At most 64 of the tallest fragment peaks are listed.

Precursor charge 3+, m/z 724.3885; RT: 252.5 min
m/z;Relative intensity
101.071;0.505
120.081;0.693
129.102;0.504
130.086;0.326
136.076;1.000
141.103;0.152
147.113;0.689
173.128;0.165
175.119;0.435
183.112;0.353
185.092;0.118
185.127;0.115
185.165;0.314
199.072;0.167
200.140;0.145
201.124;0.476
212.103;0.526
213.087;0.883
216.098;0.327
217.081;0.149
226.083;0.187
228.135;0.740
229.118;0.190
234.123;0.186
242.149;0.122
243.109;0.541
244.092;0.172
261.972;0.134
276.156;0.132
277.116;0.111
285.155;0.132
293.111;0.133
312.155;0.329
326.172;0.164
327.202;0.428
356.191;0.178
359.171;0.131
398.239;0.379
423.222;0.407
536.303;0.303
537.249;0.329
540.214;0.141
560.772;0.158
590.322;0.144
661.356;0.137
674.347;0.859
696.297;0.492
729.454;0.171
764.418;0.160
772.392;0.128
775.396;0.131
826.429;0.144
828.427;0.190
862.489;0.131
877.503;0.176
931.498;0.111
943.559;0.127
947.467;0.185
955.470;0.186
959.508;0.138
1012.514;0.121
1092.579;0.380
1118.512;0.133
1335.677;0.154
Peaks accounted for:
y1	147.113
y6	674.347
y7	775.396
b2	228.135
b3	327.202
b4	398.239
y1-H2O	129.102
y1-NH3	130.086
y8-H2O	828.427
a2	200.140
internal NVA	285.155
internal INQ	356.191
internal PNF	359.171
imm Q	101.071
imm F	120.081
Sequence: INVAINQLPNFTATPNTTNK
Match probability: 90%
Mods: none
Molecular formula: C95H155N27O31
Calculated monoisotopic mass: 2170.1382 Da
Error: +2.5 ppm
Explained intensity: 33%
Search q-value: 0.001
Observed mass: 2170.144 Da
Residues whose order the peaks leave open: I1-N2, I5-A13, P15-N19

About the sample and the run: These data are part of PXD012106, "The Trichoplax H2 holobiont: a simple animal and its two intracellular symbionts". The specimen is from Trichoplax sp. H2. The proteins had been digested by trypsin. Run on Q Exactive, fragmented with HCD.